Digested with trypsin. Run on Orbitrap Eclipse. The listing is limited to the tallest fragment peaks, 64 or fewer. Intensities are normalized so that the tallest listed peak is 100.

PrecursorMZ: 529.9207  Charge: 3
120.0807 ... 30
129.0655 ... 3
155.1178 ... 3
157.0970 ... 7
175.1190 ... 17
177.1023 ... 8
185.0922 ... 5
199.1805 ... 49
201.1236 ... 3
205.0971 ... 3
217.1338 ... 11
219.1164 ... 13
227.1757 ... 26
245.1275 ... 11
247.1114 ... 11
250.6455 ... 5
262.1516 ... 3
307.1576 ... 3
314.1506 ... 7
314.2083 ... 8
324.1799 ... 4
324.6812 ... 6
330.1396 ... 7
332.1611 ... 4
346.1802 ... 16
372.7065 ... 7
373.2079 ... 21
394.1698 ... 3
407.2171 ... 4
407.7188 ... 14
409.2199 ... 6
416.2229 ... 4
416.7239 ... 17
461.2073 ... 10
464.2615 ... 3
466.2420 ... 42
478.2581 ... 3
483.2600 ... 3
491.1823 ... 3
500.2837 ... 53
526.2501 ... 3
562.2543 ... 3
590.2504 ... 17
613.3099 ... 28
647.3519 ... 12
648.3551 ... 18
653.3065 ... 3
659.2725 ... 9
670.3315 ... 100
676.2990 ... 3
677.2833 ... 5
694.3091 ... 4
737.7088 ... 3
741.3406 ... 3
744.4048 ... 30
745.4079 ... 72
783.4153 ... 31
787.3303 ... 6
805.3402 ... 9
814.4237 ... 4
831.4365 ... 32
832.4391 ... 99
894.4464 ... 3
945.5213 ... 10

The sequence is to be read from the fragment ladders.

The precursor sits at m/z 529.9207 with charge 3+, so the neutral mass is 1586.740 Da.

y ions, from the C-terminus, starting at water plus a proton (19.018):
y1 175.1190: +156.1012 = R
y2 262.1516: +87.0326 = S
y3 409.2199: +147.0683 = F
y4 466.2420: +57.0221 = G
y5 613.3099: +147.0679 = F
y6 670.3315: +57.0216 = G
y7 783.4153: +113.0838 = L/I
End of the y ladder to MH+: 804.33 = an unresolved gap

Here is the b series, read from the N-terminus and starting from a proton (1.007):
b2 247.1114: +246.1041 = tentatively M(+15.99) + V, order unknown
b3 346.1802: +99.0688 = V
b4 461.2073: +115.0271 = D
b5 590.2504: +129.0431 = E
b6 677.2833: +87.0329 = S
b7 805.3402: +128.0569 = Q

Combined: <gap 246.1041>VDESQLGFGFSR. These steps give only the mass of each gap. Leu and Ile weigh the same, so both are written L.

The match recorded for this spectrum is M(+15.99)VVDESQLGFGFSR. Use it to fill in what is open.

The gap of 246.1041 is M(+15.99)V, calculated 246.104.
Total: 1586.740 Da calculated, 1586.740 Da from the precursor.

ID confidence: almost certain
What each peak is: y1 +R = 175.1190; y2 +S = 262.1516; y3 +F = 409.2199; y4 +G = 466.2420; y5 +F = 613.3099; y5++ = 307.1576; y6 +G = 670.3315; y7 +L = 783.4153; b2 +M(+15.99)V = 247.1114; b3 +V = 346.1802; b4 +D = 461.2073; b5 +E = 590.2504; b6 +S = 677.2833; b7 +Q = 805.3402; y2-NH3 = 245.1275; y6-NH3 = 653.3065; y8-NH3 = 894.4464; b5-CH4SO = 526.2501; b6-H2O = 659.2725; b7-CH4SO = 741.3406; b7-H2O = 787.3303; a2 = 219.1164; a5 = 562.2543; imm(F) = 120.0807
Likely interfering peptide: LLSPFPIDR (2+), giving b2 = 227.1757; b3 = 314.2083; y4 = 500.2837; y5 = 647.3519; y6 = 744.4048; y7 = 831.4365